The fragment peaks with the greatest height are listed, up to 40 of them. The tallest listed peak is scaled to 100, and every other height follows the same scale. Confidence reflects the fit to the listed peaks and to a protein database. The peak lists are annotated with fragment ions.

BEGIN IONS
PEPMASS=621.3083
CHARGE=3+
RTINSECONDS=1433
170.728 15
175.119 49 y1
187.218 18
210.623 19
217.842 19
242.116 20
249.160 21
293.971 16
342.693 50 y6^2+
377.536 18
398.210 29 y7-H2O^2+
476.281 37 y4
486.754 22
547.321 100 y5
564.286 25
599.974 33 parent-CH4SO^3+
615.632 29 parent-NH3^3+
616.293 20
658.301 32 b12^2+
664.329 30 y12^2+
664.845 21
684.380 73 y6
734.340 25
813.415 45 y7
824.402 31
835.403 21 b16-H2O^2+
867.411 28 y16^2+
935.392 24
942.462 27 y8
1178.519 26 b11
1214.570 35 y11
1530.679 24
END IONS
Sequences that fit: {"KSTAM(+15.99)LSNAEEHATLSR": 0.99}
Elemental formula: C75H128N24O29S
Calculated monoisotopic mass: 1860.9000 Da
Mass error: +1.7 ppm
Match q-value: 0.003
Precursor neutral mass: 1860.903 Da
Specificity: one end was not made by the enzyme
Order not shown by the fragments: S2-M5, S7-A9, T14-S16

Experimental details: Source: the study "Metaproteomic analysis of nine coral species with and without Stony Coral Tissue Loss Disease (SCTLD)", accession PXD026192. Sample details: organism: Meandrina meandrites; material: coral nubbin (tissue with skeleton). Enzymatic digestion was performed using trypsin. The instrument was Orbitrap Fusion Lumos.